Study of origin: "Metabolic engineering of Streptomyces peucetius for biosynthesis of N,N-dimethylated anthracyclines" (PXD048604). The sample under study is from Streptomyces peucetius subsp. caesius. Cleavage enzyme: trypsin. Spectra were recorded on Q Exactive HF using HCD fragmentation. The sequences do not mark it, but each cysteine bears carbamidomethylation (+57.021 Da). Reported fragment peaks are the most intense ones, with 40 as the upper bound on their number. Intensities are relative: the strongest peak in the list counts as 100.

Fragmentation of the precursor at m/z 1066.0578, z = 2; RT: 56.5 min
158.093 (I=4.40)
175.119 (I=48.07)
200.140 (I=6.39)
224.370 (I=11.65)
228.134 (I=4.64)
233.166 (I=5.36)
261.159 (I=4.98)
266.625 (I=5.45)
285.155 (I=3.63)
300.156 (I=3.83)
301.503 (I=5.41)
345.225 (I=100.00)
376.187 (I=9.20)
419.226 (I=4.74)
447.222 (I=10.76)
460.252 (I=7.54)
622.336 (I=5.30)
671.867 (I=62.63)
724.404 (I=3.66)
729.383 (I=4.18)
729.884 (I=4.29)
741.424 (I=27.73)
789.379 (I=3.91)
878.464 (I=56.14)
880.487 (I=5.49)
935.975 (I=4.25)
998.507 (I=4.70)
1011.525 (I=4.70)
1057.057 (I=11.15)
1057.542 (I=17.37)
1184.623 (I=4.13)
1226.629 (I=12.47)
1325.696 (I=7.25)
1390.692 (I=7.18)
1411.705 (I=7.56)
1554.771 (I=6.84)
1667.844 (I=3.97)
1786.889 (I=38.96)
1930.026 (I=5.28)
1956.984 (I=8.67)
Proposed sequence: IFDALNDVSQMRPAIDAVR (very strong, 99%)
Mods: none | Formula: C92H151N27O29S | Precursor error: +5.6 ppm | Explained intensity: 90% | Cleavages seen: 10 of 18 | Source protein: Pyruvate carboxylase (OGH68_01335, A0ABY6HZW2) | Location: 638-656 | Neutral mass: 2130.101 Da
Fragment matches:
* 158.093 = y1-NH3
* 175.119 = y1
* 200.140 = int(LN-CO)
* 228.134 = int(LN)
* 233.166 = a2
* 261.159 = b2
* 300.156 = int(DAL)
* 345.225 = y3
* 376.187 = b3
* 419.226 = a4
* 447.222 = b4
* 460.252 = y4
* 622.336 = y11²⁺
* 671.867 = y12²⁺
* 724.404 = y7-NH3
* 729.383 = y13²⁺
* 729.884 = y13²⁺ 13C
* 741.424 = y7
* 789.379 = b7
* 878.464 = y16²⁺
* 935.975 = y17²⁺
* 1057.057 = precursor-H2O²⁺
* 1057.542 = precursor-NH3²⁺
* 1226.629 = y11-NH3
* 1325.696 = y12-NH3
* 1390.692 = b12
* 1554.771 = y14-NH3
* 1667.844 = y15-NH3
* 1786.889 = b16
* 1956.984 = b18